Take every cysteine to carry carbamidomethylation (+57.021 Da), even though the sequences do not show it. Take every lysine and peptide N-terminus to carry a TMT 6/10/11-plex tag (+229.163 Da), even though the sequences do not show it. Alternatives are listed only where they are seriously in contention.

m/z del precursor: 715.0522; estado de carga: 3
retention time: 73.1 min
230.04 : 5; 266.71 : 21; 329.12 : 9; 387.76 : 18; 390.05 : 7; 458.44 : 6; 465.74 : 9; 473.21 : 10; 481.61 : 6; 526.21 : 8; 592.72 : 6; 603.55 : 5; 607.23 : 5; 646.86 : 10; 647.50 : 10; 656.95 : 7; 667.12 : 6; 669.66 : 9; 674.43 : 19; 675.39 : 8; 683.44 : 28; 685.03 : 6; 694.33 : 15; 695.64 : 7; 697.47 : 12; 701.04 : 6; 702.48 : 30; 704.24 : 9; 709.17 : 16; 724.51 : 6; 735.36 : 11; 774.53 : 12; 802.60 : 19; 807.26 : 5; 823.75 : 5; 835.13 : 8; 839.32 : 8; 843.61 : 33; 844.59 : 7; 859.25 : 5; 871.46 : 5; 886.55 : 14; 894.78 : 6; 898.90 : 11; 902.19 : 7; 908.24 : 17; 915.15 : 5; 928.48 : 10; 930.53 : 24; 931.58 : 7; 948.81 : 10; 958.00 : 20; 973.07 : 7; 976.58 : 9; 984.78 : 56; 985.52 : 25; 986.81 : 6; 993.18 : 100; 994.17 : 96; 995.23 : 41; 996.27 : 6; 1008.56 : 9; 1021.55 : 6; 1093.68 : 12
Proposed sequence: VESEQQYFEIEKR - 99%
Chemical formula: C90[13C]8H153N21[15N]2O30; Bonds covered: 9 of 12; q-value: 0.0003; From protein: Nucleoprotein TPR (TPR, P12270); Species: Homo sapiens; Residues the ladder does not order: S3-E4, F8-E9, I10-E11
Annotated peaks:
- 266.71: y2^2
- 774.53: y4
- 387.76: y4^2
- 526.21: y6^2
- 735.36: y9^2
- 843.61: y11^2
- 908.24: y12^2
- 458.44: b2
- 674.43: b4
- 802.60: b5
- 930.53: b6
- 465.74: b6^2
- 1093.68: b7
- 984.78: b12^2
- 886.55: y5-17
- 709.17: precursor-18^3
- 675.39: b4 iso1
- 931.58: b6 iso1

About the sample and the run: Organism(s): Homo sapiens. The sample: fraction: 18. The proteins were cleaved with trypsin. The measurements used Orbitrap Fusion Lumos as the mass spectrometer and CID for fragmentation. Expect fragment mass errors of up to 0.5 m/z.